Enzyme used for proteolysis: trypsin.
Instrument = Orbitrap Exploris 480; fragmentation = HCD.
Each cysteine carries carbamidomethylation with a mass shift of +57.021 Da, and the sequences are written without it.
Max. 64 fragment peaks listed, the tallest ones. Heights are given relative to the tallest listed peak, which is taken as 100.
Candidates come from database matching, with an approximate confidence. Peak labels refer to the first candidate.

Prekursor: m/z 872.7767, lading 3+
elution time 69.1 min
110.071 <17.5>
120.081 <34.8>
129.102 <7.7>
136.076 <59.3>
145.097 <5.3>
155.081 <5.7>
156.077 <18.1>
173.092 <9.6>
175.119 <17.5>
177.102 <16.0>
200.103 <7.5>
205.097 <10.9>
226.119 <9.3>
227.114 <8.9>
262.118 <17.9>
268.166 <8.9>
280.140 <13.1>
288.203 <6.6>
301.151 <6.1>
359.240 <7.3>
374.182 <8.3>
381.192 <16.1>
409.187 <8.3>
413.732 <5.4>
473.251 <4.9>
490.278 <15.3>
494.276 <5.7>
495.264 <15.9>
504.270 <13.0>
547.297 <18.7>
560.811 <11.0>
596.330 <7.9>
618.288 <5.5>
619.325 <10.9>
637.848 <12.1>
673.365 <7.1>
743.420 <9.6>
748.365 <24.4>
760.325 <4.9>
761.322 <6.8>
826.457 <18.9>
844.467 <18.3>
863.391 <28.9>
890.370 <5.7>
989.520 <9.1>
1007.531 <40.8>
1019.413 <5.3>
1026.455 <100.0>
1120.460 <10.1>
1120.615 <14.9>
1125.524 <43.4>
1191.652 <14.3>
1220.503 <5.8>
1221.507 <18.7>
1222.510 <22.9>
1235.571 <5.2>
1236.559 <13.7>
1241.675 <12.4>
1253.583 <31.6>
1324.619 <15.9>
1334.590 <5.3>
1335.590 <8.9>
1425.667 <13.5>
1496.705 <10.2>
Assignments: 110.071 -> imm(H) | 136.076 -> imm(Y) | 145.097 -> int. AT-CO | 155.081 -> int. PG | 173.092 -> int. AT | 175.119 -> y1 | 200.103 -> int. AQ | 268.166 -> int. PGL | 280.140 -> b3 | 288.203 -> y2 | 301.151 -> int. TAQ | 359.240 -> y3 | 413.732 -> b9-H2O^2 | 473.251 -> y4-NH3 | 490.278 -> y4 | 495.264 -> b10-H2O^2 | 504.270 -> b10^2 | 547.297 -> b6 | 560.811 -> b11^2 | 596.330 -> b12^2 | 618.288 -> y10-H2O^2 | 619.325 -> y5 | 637.848 -> b13-H2O^2 | 673.365 -> b14-H2O^2 | 743.420 -> b8 | 748.365 -> y6 | 826.457 -> b9-H2O | 844.467 -> b9 | 863.391 -> y7 | 989.520 -> b10-H2O | 1007.531 -> b10 | 1026.455 -> y8 | 1120.615 -> b11 | 1125.524 -> y9 | 1191.652 -> b12 | 1235.571 -> y10-H2O | 1236.559 -> y10-NH3 | 1253.583 -> y10 | 1324.619 -> y11 | 1425.667 -> y12 | 1496.705 -> y13
Likeliest peptide: AAHPGLPVTYIATAQVYDEEMALR, 0.99
Modifications: none
Precursor error: +1.1 ppm
Explained intensity: 72%
Backbone bonds with an ion: 18 of 23
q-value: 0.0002
Residues the ladder does not order: A1-H3, P4-L6, P7-V8